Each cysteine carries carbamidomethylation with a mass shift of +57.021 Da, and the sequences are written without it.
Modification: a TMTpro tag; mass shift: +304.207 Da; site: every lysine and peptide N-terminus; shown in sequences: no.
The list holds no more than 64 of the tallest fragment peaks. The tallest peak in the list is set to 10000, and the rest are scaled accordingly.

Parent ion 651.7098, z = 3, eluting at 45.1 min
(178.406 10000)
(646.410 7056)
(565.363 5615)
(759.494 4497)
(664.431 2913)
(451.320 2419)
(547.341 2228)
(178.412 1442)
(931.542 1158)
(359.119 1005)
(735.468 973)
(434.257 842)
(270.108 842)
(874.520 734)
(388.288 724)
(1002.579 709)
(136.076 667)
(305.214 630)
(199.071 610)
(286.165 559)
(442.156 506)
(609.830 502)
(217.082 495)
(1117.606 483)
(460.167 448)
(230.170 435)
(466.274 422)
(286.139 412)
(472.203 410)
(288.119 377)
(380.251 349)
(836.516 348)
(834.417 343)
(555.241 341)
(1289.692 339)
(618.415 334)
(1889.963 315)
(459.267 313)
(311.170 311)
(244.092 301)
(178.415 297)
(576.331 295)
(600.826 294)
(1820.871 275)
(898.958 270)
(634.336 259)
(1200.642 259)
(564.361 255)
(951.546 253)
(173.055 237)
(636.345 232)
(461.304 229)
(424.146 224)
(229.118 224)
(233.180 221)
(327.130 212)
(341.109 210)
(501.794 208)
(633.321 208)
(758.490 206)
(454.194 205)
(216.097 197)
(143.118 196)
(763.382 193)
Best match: ELVLN[Deamidated]GADTAVNK
Est. probability: 99%
Modified residues: deamidation on N5; Theoretical neutral mass: 1952.1076 Da; Precursor mass error: +0.0 ppm; Explained intensity: 61%; Cleavages seen: 12 of 12; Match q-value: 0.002; From protein: Probable E3 ubiquitin-protein ligase HERC4 (HERC4, Q5GLZ8)
Peak identities:
y1: 451.320
y2: 565.363
y3: 664.431
y4: 735.468
y5: 836.516
y6: 951.546
b1: 434.257
b2: 547.341
b3: 646.410
b4: 759.494
b5: 874.520
b6: 931.542
b7: 1002.579
b8: 1117.606
b10: 1289.692
b9-H2O: 1200.642
a3: 618.415
N[Deamidated]G internal: 173.055
DT-H2O internal: 199.071
DT internal: 217.082
LN[Deamidated] internal: 229.118
N[Deamidated]GA internal: 244.092
ADT-H2O internal: 270.108
LN[Deamidated]G internal: 286.139
ADT internal: 288.119
N[Deamidated]GAD internal: 359.119
intact tag: 305.214

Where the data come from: Sample from Homo sapiens. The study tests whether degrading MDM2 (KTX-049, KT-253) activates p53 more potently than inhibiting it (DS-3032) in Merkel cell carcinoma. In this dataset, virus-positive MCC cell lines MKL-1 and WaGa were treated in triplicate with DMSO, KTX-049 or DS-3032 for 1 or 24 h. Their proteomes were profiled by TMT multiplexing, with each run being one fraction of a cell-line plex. Cleaved with trypsin. Recorded with HCD fragmentation (instrument: Orbitrap Fusion Lumos).